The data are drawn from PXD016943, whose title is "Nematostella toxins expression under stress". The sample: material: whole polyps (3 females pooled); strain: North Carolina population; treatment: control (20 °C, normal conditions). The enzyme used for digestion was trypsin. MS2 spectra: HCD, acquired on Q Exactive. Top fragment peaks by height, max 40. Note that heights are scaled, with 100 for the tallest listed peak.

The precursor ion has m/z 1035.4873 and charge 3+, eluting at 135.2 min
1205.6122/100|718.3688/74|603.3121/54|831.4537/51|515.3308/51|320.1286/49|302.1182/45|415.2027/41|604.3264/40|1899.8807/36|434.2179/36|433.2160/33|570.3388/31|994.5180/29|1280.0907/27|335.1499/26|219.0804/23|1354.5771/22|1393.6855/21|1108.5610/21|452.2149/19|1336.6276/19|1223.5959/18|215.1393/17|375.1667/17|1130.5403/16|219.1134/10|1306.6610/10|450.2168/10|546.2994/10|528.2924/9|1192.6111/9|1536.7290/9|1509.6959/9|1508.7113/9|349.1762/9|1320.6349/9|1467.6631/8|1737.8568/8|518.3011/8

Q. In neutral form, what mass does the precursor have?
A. Applying (m/z − 1.00728) × 3 yields 3103.440 Da.

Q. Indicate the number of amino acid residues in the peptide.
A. Its length is 26 residues.

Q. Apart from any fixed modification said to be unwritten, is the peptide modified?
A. Yes (carbamidomethylation on C25).

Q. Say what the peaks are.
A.
335.1499	y2 +C(+57.02)R
434.2179	y3 +V
604.3264	y5 +GL
718.3688	y6 +N
831.4537	y7 +L
994.5180	y8 +Y
1108.5610	y9 +N
1205.6122	y10 +P
603.3121	y10++
1320.6349	y11 +D
1536.7290	y13 +DT
1280.0907	y21++
1336.6276	y22++ +L
219.0804	b2 +SM
320.1286	b3 +T
433.2160	b4 +L
546.2994	b5 +L
1192.6111	b10
1306.6610	b11 +N
302.1182	b3-H2O
415.2027	b4-H2O
528.2924	b5-H2O
518.3011	a5
215.1393	int. TL
375.1667	int. PNY

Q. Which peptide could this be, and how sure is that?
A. SMTLLFDDRINFDDTDPNYLNGLVC(+57.02)R (prob. 0.90)